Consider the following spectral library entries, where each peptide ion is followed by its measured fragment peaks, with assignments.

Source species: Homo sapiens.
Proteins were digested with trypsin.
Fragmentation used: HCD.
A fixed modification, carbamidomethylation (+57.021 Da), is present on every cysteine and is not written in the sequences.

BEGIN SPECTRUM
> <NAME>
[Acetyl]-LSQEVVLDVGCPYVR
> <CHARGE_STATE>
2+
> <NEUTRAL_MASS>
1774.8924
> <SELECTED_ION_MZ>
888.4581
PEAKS
{101.0713, 267} (immonium Q)
{128.1070, 582} (a1+)
{129.1024, 213}
{175.1189, 812} (y1+)
{201.1252, 181}
{207.1134, 227}
{210.0270, 189}
{213.0870, 199}
{225.1235, 868} (b2-H2O+)
{228.1340, 146}
{244.0923, 144}
{258.1083, 176} (int. QE)
{335.1718, 158}
{341.1442, 865}
{353.1838, 258} (b3-H2O+)
{357.1760, 152} (int. QEV)
{371.1946, 183} (b3+)
{425.2382, 146}
{482.2217, 143} (b4-H2O+)
{500.2346, 882} (b4+)
{534.3030, 273} (y4+)
{570.2520, 154}
{599.3022, 172} (b5+)
{600.3058, 199}
{610.3925, 480}
{695.3314, 468}
{751.3552, 651} (y6+)
{808.4090, 523}
{850.4249, 1000} (y7+)
{923.4348, 180}
{965.4520, 575} (y8+)
{994.4676, 189}
{1078.5315, 439} (y9+)
{1079.5392, 469} (y9+ isotope)
{1123.5140, 695}
{1177.6106, 854} (y10+)
{1222.5886, 182}
{1276.6842, 172} (y11+)
{1277.6741, 215}
{1475.7618, 143}
END SPECTRUM
Chance of being right: 0.99

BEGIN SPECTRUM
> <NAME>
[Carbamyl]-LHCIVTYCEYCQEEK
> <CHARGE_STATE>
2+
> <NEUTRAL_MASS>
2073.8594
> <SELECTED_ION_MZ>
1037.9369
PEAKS
{144.9385, 87}
{145.0659, 91}
{147.1131, 114} (y1+)
{147.5132, 119}
{183.4310, 117}
{216.3725, 118}
{251.1500, 162}
{275.1195, 133}
{294.1570, 634} (b2+)
{354.2151, 145}
{360.3126, 140}
{374.0721, 252}
{411.1823, 332} (int. HCI)
{454.1886, 927} (b3+)
{567.2719, 358} (b4+)
{596.4496, 197}
{666.3419, 236} (b5+)
{671.4048, 197}
{693.2799, 252} (y5+)
{736.9504, 173}
{959.9002, 224} (y14++)
{985.3928, 217} (y7+)
{1145.4346, 618} (y8+)
{1308.4913, 591} (y9+)
{1409.5259, 1000} (y10+)
{1410.5468, 900}
{1508.6040, 937} (y11+)
{1621.7012, 261} (y12+)
{1632.1802, 216}
{1781.7280, 702} (y13+)
END SPECTRUM
Chance of being right: 0.99

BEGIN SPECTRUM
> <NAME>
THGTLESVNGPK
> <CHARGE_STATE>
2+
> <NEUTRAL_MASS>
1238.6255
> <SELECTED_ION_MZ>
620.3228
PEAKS
{120.0451, 448}
{122.0723, 43}
{129.1032, 154} (y1-H2O+)
{167.0940, 138} (int. HG-CO)
{175.1203, 43}
{195.0888, 235} (int. HG)
{211.1197, 61} (a2+)
{220.1197, 83}
{222.0887, 82}
{239.1148, 667} (b2+)
{244.1679, 65} (y2+)
{267.0990, 126}
{276.1686, 48}
{296.1367, 53} (b3+)
{301.1881, 62} (y3+)
{415.2338, 120} (y4+)
{492.9412, 53}
{493.2777, 74}
{510.7856, 264}
{560.7953, 48} (y11-H2O++)
{569.7969, 303} (y11++)
{581.3027, 48}
{593.7961, 286}
{598.8115, 40}
{601.3387, 56} (y6+)
{602.3190, 56}
{602.8082, 55}
{611.3206, 451} (p-H2O++)
{626.3627, 59}
{691.3910, 48}
{730.3853, 64} (y7+)
{739.3995, 44}
{795.4567, 83}
{795.9494, 583}
{843.4657, 134} (y8+)
{873.8884, 43}
{944.5143, 168} (y9+)
{1001.5299, 1000} (y10+)
{1019.5128, 204}
{1181.6809, 41}
END SPECTRUM
Chance of being right: 0.99

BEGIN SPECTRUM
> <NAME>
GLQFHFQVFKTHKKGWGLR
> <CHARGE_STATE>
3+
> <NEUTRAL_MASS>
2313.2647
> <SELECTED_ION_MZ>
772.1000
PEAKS
{110.0726, 227} (immonium H)
{120.0819, 207} (immonium F)
{129.1036, 275}
{143.1191, 367} (a2+)
{171.1144, 205} (b2+)
{175.1205, 277} (y1+)
{285.1374, 190} (int. FH)
{299.1743, 546} (b3+)
{491.2997, 208} (y8++)
{534.2784, 167}
{541.8212, 359} (y9++)
{555.3111, 290} (a5+)
{583.3044, 255} (b5+)
{588.3309, 507} (y5+)
{623.6877, 212}
{624.0258, 396}
{672.7116, 333} (y16+++)
{679.3986, 211} (y11++)
{709.3944, 291}
{709.7271, 653}
{715.3997, 287} (y17+++)
{715.7339, 413} (y17+++ isotope)
{716.4273, 1000} (y6+)
{730.3771, 220} (b6+)
{753.0913, 190} (y18+++)
{766.1047, 231} (p-H2O+++)
{766.4329, 642} (p-NH3+++)
{784.4566, 168} (y13-NH3++)
{792.9666, 387} (y13++)
{799.9438, 285} (b13++)
{844.5235, 508} (y7+)
{866.5032, 934} (y14++)
{935.0344, 860} (y15++)
{957.5038, 203} (b8+)
{981.5892, 258} (y8+)
{1008.5693, 682} (y16++)
{1067.5472, 183}
{1073.1033, 219}
{1082.6382, 272} (y9+)
{1104.5776, 190} (b9+)
END SPECTRUM
Chance of being right: 0.99

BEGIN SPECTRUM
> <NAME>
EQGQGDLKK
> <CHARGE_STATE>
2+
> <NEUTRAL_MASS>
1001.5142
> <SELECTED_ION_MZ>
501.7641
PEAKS
{102.0544, 113} (a1+)
{110.0707, 104}
{129.0656, 308}
{129.1017, 412} (y1-H2O+)
{130.0857, 162} (y1-NH3+)
{147.0759, 126}
{147.1122, 298} (y1+)
{212.1023, 165}
{223.0700, 65}
{226.1183, 66}
{240.0972, 435} (b2-H2O+)
{241.0810, 57} (b2-NH3+)
{242.1851, 61} (int. LK)
{244.1651, 63}
{258.1077, 149} (b2+)
{275.2068, 144} (y2+)
{297.1178, 123} (b3-H2O+)
{314.1453, 103} (int. QGQ)
{373.2119, 121} (y7++)
{388.2900, 147} (y3+)
{428.2364, 105} (y8-H2O++)
{428.7286, 169} (y8-NH3++)
{437.2403, 55} (y8++)
{471.2139, 59}
{475.7308, 113}
{483.7525, 62}
{484.2438, 458}
{492.7571, 1000} (p-H2O++)
{560.3383, 409} (y5+)
{575.2661, 60}
{580.1974, 69}
{597.2239, 78} (b6-H2O+)
{671.3675, 61} (y6-NH3+)
{688.3977, 82} (y6+)
{701.3143, 75}
{728.3922, 121} (y7-NH3+)
{745.4181, 984} (y7+)
{777.3626, 71}
{790.3034, 59}
{856.4413, 65} (y8-NH3+)
END SPECTRUM
Chance of being right: 0.99